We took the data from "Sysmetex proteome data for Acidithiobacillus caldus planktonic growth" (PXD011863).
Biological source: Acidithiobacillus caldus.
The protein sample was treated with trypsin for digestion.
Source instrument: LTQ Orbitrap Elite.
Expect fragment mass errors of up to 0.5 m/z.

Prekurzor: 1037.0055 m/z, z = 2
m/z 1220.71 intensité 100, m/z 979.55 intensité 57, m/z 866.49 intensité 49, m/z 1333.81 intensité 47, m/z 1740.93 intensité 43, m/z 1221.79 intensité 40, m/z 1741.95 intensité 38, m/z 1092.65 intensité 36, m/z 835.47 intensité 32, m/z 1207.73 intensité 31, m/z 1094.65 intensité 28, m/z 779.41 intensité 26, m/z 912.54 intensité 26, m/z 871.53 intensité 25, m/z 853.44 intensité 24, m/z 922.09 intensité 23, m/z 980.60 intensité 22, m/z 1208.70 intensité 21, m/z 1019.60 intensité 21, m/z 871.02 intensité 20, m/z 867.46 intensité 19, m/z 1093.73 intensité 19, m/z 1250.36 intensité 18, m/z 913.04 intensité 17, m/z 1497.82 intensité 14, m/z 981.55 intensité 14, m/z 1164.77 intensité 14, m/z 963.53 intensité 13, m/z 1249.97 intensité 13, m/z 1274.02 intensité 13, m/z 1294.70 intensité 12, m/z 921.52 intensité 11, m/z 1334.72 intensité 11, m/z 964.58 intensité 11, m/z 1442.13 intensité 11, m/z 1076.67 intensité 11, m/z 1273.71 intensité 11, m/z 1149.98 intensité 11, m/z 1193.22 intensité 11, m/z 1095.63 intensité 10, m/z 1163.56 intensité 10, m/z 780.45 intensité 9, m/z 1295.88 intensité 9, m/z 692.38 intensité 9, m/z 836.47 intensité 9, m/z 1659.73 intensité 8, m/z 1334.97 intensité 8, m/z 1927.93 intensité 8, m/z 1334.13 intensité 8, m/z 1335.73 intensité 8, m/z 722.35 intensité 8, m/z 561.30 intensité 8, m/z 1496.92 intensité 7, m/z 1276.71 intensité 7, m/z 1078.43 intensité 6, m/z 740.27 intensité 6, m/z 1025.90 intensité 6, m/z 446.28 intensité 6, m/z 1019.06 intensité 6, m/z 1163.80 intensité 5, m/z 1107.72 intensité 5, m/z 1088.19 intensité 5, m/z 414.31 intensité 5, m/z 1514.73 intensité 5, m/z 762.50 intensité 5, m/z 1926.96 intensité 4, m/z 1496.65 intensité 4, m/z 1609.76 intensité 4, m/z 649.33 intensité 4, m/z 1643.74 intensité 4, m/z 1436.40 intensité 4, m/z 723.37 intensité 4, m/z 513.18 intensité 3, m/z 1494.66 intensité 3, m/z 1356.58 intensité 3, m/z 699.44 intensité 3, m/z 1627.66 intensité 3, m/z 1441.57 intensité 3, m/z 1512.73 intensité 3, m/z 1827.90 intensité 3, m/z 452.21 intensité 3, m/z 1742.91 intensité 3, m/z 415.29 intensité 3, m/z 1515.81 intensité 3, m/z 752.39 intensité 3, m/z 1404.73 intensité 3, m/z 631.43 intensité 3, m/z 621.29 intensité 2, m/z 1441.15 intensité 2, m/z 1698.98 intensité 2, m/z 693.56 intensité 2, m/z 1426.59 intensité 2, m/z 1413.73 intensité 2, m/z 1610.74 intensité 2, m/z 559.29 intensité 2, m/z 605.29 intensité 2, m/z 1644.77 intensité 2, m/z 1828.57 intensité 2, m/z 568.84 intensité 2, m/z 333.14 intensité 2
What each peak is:
446.28	y4
561.30	y5 +D
692.38	y6 +M
779.41	y7 +S
866.49	y8 +S
979.55	y9 +L
1092.65	y10 +L
1163.56	y11 +A
1220.71	y12 +G
1333.81	y13 +L
1496.92	y14 +Y
1740.93	y16 +PF
871.02	y16^2+
921.52	y17^2+ +T
333.14	b3 +C(cam)AT
853.44	b7
981.55	b9 +GA
1094.65	b10 +L
1207.73	b11 +L
1294.70	b12 +S
1512.73	b14 +SM
1698.98	b16 +DA
1827.90	b17 +E
1926.96	b18 +V
762.50	y7-NH3
912.54	y17-H2O^2+
559.29	b5-H2O
722.35	b6-H2O
835.47	b7-H2O
963.53	b9-H2O
1076.67	b10-H2O
1276.71	b12-H2O
1609.76	b15-H2O
693.56	y6 M+1
780.45	y7 M+1
836.47	b7-H2O M+1
867.46	y8 M+1
980.60	y9 M+1
1093.73	y10 M+1
1095.63	b10 M+1
1208.70	b11 M+1
1221.79	y12 M+1
1295.88	b12 M+1
1610.74	b15-H2O M+1
1741.95	y16 M+1
Top hit: C(cam)ATPFYLGALLSSMDAEVK [99%]
Modifications: carbamidomethylation on C1
Formula: C92H145N21O29S2
Monoisotopic mass: 2071.9959 Da
Error: +0.3 ppm
Intensity explained: 69%
Bonds covered: 16 of 18
Source protein: Sulfur reduction protein DsrE (BAE27_03035, A0A1E7YPU0)
Protein positions: 28-46
Taxon: Acidithiobacillus caldus